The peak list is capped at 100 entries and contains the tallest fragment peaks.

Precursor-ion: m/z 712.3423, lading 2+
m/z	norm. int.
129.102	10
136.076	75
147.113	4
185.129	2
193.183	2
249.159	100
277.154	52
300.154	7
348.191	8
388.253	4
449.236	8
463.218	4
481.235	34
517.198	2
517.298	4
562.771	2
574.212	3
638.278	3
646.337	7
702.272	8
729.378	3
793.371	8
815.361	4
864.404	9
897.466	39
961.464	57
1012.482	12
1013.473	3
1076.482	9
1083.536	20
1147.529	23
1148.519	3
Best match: YLADPAM[+15.9949]EEQLK
Reliability: 99%
Next best: none close
Formula: C62H98N14O22S
Monoisotopic mass: 1422.6701 Da
Error: -0.0 ppm
Bond coverage: 9 of 11
From protein: SET domain-containing protein (CHLRE_06g283200v5, A0A2K3DPS8)
Residues: 105-116
Species: Chlamydomonas reinhardtii
Observed mass: 1422.670 Da
Order taken from the database: Y1-L2, Q10-L11
Interpreted peaks: 129.102 (y1-H2O); 136.076 (imm. Y); 147.113 (y1); 185.129 (LA internal); 249.159 (a2); 277.154 (b2); 300.154 (LAD internal); 348.191 (b3); 388.253 (y3); 449.236 (y8-CH4SO^2); 463.218 (b4); 481.235 (y8^2); 517.298 (y4); 646.337 (y5); 702.272 (PAM[+15.9949]EEQ internal); 729.378 (y6-CH4SO); 793.371 (y6); 864.404 (y7); 897.466 (y8-CH4SO); 961.464 (y8); 1076.482 (y9); 1083.536 (y10-CH4SO); 1147.529 (y10)

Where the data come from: The sample under study is from Chlamydomonas reinhardtii. Soluble secretome of mating Chlamydomonas reinhardtii gametes (plus and minus mixed) was analysed to find proteases and cleaved extracellular matrix proteins such as pherophorins. Proteins were fractionated by SDS-PAGE gel slices and identified by LC-MS/MS. Runs are replicate secretome preparations without a comparison between conditions. Sample details: material: soluble secretome of mating gametes; extract: SDS-PAGE gel slice, tryptic digest. Proteins were digested with trypsin. Tandem mass spectra were obtained on Orbitrap Fusion.